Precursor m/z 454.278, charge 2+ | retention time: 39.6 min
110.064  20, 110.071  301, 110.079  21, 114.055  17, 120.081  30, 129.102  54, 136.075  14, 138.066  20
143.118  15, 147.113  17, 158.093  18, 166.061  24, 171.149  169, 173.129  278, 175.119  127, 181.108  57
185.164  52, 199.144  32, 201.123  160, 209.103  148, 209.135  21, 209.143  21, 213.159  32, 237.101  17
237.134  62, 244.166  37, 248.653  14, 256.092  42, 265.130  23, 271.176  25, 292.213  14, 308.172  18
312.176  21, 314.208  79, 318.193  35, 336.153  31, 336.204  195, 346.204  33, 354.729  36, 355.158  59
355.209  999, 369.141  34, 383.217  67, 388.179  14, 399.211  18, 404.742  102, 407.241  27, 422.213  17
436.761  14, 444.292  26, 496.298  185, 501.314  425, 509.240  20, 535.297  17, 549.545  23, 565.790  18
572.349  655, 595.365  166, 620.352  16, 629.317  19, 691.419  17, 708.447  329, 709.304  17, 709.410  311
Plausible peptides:
  VVHAGGVIR [near certain]
Mods: none | Elemental formula: C40H70N14O10 | Monoisotopic mass: 906.5399 Da | Cleavages seen: 7 of 8 | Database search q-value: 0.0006 | From protein: Titin (Ttn, A2ASS6) | Protein positions: 18324-18332 | Organism: Mus musculus | Observed mass: 906.541 Da | Peptide ends: one end was not made by the enzyme | Order not fixed by the main ion series: G6-V7
Peak annotations: y7^2+ (355.209) | y6 (572.349) | y5 (501.314) | y7 (709.410) | Imm-H (110.071) | b3 (336.204) | a2 (171.149) | internal-HA (209.103) | y1 (175.119) | y8^2+ (404.742) | internal-VH (237.134) | internal-HA-CO (181.108) | internal-VI-CO (185.164) | b3-H2O (318.193) | b2 (199.144) | internal-VI (213.159) | b4 (407.241) | y4 (444.292) | y2-NH3 (271.176) | internal-VHA (308.172) | y1-NH3 (158.093) | b7 (620.352)

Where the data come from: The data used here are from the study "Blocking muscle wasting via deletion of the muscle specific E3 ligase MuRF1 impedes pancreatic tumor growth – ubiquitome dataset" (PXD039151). Species of origin: Mus musculus. Experimental condition: material: tibialis anterior muscle (pooled); extract: diGly (K-ε-GG) ubiquitin remnant peptide enrichment. The digest was prepared with trypsin. The peptide ions were fragmented by HCD; the mass spectrometer was Orbitrap Fusion Lumos.